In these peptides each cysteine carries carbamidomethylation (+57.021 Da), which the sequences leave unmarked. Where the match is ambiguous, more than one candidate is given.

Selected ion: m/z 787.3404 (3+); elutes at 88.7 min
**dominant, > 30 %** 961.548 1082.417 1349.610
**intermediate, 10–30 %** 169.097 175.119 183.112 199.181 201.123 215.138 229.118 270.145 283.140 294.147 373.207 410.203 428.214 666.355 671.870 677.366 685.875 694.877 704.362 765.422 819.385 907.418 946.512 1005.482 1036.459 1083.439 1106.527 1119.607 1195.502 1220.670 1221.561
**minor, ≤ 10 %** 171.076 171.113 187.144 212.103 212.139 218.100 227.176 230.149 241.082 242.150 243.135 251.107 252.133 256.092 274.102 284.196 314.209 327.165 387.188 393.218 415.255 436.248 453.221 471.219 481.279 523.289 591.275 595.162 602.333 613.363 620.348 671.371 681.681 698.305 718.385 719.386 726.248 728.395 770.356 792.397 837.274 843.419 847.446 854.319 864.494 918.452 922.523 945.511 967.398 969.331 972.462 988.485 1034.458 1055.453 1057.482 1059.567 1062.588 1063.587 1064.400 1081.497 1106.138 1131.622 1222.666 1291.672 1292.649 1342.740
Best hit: LDWGDDHDGALEEDDGGGLVM[Oxidation]K
Confidence: 0.99
Alternatives: none close
Modifications: oxidation on M21
Calculated monoisotopic mass: 2358.9910 Da
Error: +3.5 ppm
Share of listed intensity explained: 25%
Backbone bonds with an ion: 11 of 21
Species: Mus musculus
Explained peaks: y2 294.15; y3 393.22; y6 620.35; y7 677.37; y8 792.40; y9 907.42; y10 1036.46; y13 1349.61; b2 229.12; b10 1082.42; b11 1195.50; y2-CH4SO 230.15; y7-CH4SO 613.36; y8-CH4SO 728.40; y9-CH4SO 843.42; y10-CH4SO 972.46; b10-H2O 1064.40; a2 201.12; internal GAL 242.15

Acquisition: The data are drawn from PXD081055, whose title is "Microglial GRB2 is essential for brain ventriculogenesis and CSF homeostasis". Species sampled: Mus musculus. Conditions of this sample: material: whole brain; genotype: microglia-specific Grb2 knockout (Cx3cr1-Cre Grb2 fl/fl); health: hydrocephalus. Peptides were generated by digestion with trypsin. The measurements used Q Exactive Plus as the mass spectrometer and HCD for fragmentation.